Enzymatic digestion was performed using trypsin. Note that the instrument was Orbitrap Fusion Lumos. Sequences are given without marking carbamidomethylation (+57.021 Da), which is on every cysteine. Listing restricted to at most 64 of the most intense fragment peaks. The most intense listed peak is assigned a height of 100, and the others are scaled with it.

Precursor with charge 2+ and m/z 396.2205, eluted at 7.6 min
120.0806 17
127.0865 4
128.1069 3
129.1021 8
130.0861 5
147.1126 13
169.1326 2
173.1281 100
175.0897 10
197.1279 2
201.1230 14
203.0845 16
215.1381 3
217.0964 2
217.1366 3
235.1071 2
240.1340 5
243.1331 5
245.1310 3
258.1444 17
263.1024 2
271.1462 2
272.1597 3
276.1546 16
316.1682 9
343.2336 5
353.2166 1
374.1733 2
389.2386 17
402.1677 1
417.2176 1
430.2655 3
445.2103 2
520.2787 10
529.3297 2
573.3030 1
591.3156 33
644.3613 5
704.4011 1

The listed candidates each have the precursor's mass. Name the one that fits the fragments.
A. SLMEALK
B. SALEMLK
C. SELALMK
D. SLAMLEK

D: SLAMLEK. Number of matched b and y ions: 4 for A, 4 for B, 2 for C and 8 for D.

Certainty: 99%
Ions assigned:
* 173.1281 = a2
* 591.3156 = y5
* 258.1444 = y2-H2O
* 389.2386 = y3
* 276.1546 = y2
* 203.0845 = internal-AM
* 201.1230 = b2
* 147.1126 = y1
* 520.2787 = y4
* 175.0897 = internal-AM-CO
* 316.1682 = internal-LAM
* 129.1021 = y1-H2O
* 243.1331 = internal-LE
* 130.0861 = y1-NH3
* 217.1366 = internal-ML-CO
* 215.1381 = internal-LE-CO
* 245.1310 = internal-ML
* 272.1597 = b3
* 445.2103 = internal-AMLE
* 374.1733 = internal-MLE
* 704.4011 = y6
* 573.3030 = y5-H2O